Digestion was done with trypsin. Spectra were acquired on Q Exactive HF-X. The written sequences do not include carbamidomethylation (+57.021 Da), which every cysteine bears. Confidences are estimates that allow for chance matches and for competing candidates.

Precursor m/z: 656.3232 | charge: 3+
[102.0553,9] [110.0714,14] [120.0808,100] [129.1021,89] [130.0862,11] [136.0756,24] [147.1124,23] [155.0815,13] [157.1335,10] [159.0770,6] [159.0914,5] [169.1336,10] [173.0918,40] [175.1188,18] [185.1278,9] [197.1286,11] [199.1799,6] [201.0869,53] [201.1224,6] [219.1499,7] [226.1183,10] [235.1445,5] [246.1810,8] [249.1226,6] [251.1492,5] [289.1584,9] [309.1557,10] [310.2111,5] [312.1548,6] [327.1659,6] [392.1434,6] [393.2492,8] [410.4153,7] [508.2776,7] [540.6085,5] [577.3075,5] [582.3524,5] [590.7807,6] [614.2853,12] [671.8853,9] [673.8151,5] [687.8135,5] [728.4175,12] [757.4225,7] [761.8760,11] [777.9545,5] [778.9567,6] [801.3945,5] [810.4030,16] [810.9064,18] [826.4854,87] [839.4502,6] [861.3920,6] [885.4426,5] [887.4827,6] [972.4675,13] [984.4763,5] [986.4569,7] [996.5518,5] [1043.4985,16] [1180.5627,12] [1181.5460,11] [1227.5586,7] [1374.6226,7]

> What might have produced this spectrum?
* AEFPGATLHASTFEDFVK: confident

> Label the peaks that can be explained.
102.06 = E immonium, 110.07 = H immonium, 120.08 = F immonium, 129.10 = y1-H2O+, 130.09 = y1-NH3+, 147.11 = y1+, 155.08 = internal PG, 159.08 = internal AS, 173.09 = a2+, 197.13 = y3++, 201.09 = b2+, 226.12 = internal PGA, 246.18 = y2+, 249.12 = internal TF, 251.15 = internal LH, 327.17 = internal PGAT, 392.14 = internal FED, 393.25 = y3+, 508.28 = y4+, 540.61 = y15+++, 577.31 = internal PGATLH, 590.78 = y10++, 761.88 = y14++, 801.39 = y15-H2O++, 810.40 = y15++, 810.91 = y15++ iso1, 861.39 = b16++, 885.44 = y7+, 972.47 = y8+, 1043.50 = y9+, 1180.56 = y10+